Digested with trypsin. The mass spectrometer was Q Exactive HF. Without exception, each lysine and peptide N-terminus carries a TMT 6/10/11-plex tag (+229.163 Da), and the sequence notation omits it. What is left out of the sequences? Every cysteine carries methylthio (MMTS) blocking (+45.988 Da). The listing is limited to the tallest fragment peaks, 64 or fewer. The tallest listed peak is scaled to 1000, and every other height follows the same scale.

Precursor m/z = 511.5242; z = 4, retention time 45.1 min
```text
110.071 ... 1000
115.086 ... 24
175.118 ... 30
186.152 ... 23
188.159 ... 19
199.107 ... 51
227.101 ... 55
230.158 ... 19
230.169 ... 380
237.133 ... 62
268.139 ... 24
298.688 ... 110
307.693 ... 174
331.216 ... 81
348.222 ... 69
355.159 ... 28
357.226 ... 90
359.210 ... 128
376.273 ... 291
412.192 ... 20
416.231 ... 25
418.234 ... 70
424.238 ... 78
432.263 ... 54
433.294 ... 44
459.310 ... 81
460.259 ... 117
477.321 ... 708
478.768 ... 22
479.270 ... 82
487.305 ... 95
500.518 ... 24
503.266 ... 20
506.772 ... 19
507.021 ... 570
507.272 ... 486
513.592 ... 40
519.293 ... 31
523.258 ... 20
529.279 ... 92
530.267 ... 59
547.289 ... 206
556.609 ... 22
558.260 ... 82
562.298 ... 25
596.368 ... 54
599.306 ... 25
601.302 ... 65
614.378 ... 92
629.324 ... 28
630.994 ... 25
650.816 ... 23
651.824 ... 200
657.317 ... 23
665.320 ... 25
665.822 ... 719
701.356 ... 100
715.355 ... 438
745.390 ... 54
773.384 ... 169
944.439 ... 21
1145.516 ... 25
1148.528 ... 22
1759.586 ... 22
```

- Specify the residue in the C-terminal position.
  Lysine, written K.

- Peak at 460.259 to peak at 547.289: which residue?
  It works out to 87.030, which fits serine (S) (residue mass 87.032).

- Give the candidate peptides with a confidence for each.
  #1 ETSPEQRGSEVHTK (prob. 0.99)

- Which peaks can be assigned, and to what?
  H immonium at 110.07; int. PE-CO at 199.11; int. PE at 227.10; y2-H2O++ at 230.16; tag ion at 230.17; int. VH at 237.13; y3-H2O++ at 298.69; y3++ at 307.69; a1 at 331.22; y4-H2O++ at 348.22; int. PEQ at 355.16; y4++ at 357.23; b1 at 359.21; y1 at 376.27; y9+++ at 424.24; a2 at 432.26; y2-H2O at 459.31; b2 at 460.26; y2 at 477.32; p-H2O++++ at 507.02; p-NH3++++ at 507.27; a3 at 519.29; b7++ at 529.28; b3 at 547.29; b13+++ at 556.61; y13+++ at 562.30; y3-H2O at 596.37; b9++ at 601.30; y3 at 614.38; b10++ at 665.82; b11++ at 715.36; a5 at 745.39; b5 at 773.38

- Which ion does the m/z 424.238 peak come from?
  At m/z 424.238: y9+++, corresponding to the last 9 residues (QRGSEVHTK), charge 3+.

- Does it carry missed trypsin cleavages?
  The enzyme failed to cut after R7, giving a count of 1.

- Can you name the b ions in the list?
  b1, b2, b3, b5, b7, b9, b10, b11 and b13.

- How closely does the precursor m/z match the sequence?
  Calculation gives m/z 511.5272, hence an error of -5.9 ppm.